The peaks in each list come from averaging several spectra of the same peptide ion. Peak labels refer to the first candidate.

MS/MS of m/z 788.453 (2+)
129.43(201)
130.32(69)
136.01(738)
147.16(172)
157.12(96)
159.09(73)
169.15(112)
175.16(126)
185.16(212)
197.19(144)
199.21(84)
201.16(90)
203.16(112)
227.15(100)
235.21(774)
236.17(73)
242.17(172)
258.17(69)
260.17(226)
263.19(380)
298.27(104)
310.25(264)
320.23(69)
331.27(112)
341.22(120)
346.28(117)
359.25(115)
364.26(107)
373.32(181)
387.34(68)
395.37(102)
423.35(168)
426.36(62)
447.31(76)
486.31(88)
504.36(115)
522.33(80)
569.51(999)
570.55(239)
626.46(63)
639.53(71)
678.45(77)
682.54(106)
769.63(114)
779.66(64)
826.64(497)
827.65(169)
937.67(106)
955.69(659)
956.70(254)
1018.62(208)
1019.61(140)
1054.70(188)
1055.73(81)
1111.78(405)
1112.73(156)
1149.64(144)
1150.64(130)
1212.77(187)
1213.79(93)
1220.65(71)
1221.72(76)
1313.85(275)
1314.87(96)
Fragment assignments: y1+ +K at 147.16 | y2+ +I at 260.17 | y3+ +L at 373.32 | y5+ +PV at 569.51 | y6+ +I at 682.54 | y7+ +S at 769.63 | y8+ +G at 826.64 | y9+ +E at 955.69 | y10+ +V at 1054.70 | y11+ +G at 1111.78 | y12+ +T at 1212.77 | y13+ +T at 1313.85 | b2+ +YV at 263.19 | b3+ +T at 364.26 | b5+ +TG at 522.33 | y2-H2O+ at 242.17 | b3-H2O+ at 346.28 | b4-H2O+ at 447.31 | b5-H2O+ at 504.36 | a2+ at 235.21 | parent-H2O++ at 779.66 | y5+ iso1 at 570.55 | y8+ iso1 at 827.65 | y9+ iso1 at 956.70 | y10+ iso1 at 1055.73 | y11+ iso1 at 1112.73 | y12+ iso1 at 1213.79 | y13+ iso1 at 1314.87
Suggested sequence: YVTTGVEGSIPVLIK
Assignment confidence: 0.99
Modified residues: none
Molecular formula: C73H122N16O22
Monoisotopic mass: 1574.8920 Da
Bonds covered: 12 of 14
Order not fixed by the main ion series: Y1-V2, P11-V12

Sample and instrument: Species sampled: Zea mays. The fragments were produced by HCD. Low-resolution MS/MS; allow 0.5 m/z on fragment masses.